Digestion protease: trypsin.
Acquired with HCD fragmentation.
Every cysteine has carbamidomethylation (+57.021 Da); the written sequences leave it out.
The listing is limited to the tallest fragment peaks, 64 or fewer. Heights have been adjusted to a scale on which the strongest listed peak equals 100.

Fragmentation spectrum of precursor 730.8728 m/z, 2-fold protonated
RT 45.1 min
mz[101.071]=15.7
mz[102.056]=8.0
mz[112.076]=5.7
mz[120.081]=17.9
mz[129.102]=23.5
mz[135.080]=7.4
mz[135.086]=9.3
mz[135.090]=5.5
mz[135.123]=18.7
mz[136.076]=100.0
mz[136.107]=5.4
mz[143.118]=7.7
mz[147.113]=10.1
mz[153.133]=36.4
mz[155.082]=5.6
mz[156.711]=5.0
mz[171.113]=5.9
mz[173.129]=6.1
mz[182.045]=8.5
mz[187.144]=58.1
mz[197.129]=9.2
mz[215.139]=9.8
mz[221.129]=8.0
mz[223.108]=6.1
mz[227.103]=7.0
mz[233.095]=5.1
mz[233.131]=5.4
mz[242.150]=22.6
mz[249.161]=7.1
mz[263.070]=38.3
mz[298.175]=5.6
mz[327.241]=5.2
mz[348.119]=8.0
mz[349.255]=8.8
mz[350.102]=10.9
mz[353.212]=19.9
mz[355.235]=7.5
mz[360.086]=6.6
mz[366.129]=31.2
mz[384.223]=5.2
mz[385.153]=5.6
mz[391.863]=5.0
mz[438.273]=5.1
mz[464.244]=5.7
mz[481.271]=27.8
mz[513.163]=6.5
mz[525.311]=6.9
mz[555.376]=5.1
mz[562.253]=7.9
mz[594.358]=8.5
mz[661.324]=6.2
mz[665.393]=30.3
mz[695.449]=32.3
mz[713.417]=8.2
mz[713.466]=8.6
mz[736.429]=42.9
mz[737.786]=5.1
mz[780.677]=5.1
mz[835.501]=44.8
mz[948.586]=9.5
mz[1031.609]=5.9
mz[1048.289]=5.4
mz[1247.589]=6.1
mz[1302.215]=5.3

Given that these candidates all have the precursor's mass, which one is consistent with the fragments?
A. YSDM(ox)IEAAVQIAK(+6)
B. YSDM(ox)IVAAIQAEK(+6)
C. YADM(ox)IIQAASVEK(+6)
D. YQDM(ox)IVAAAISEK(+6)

Candidate B: YSDM(ox)IVAAIQAEK(+6).

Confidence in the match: 0.99
Matched peaks: 136.076 [imm Y], 835.501 [y8+], 736.429 [y7+], 263.070 [int DM(ox)], 153.133 [y1+], 366.129 [b3+], 665.393 [y6+], 481.271 [y4+], 242.150 [int IQ], 353.212 [y3+], 135.123 [y1-H2O+], 101.071 [imm Q], 350.102 [int SDM(ox)], 948.586 [y9+], 594.358 [y5+], 348.119 [b3-H2O+], 102.056 [imm E], 562.253 [b5-CH4SO+], 143.118 [int VA-CO], 355.235 [int IVAA], 513.163 [b4+], 223.108 [a2+], 171.113 [int VA], 464.244 [y4-NH3+], 136.107 [y1-NH3+], 384.223 [int AAIQ], 233.095 [b2-H2O+]